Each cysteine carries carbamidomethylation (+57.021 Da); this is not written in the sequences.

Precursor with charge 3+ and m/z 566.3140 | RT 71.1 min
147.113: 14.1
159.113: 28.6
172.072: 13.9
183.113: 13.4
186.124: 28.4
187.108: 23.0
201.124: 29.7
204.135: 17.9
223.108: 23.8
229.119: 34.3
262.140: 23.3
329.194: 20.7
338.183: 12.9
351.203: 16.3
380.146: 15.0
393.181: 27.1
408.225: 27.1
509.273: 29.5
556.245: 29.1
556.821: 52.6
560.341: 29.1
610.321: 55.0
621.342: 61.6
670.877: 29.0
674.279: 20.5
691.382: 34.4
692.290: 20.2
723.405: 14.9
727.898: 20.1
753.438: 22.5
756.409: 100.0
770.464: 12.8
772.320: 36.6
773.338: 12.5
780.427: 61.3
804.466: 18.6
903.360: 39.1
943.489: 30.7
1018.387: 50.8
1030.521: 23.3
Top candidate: GKGNVEGWVSVVRPGR (confidence 90%)
Elemental formula: C74H121N25O21
Monoisotopic mass: 1695.9169 Da
Error: +1.9 ppm
Share of listed intensity explained: 30%
Cleavages seen: 7 of 15
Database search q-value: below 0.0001
From protein: Large ribosomal subunit protein uL16 (rplP, Q8RIG2)
Protein positions: 86-101
Precursor neutral mass: 1695.920 Da
Peak assignments: 756.409 y14 2+ | 621.342 y11 2+ | 556.821 y10 2+ | 670.877 y12 2+ | 186.124 b2 | 753.438 y7-NH3 | 329.194 y3 | 727.898 y13 2+ | 770.464 y7
Apparently also in the isolation window: VSYGITTGFGK/2 at m/z 565.30, with 147.113 y1 | 187.108 b2 | 204.135 y2 | 351.203 y3 | 408.225 y4 | 509.273 y5 | 610.321 y6 | 723.405 y7 | 780.427 y8 | 943.489 y9 | 1030.521 y10

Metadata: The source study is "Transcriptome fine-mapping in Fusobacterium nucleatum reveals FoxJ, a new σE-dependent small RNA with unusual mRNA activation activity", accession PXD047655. Species sampled: Fusobacterium nucleatum subsp. nucleatum ATCC 23726. Conditions of this sample: strain: ATCC 23726; material: cells; genome: NZ_CP028109.1. Proteolysis was carried out with trypsin. Fragmentation by HCD; spectra measured on Orbitrap Fusion.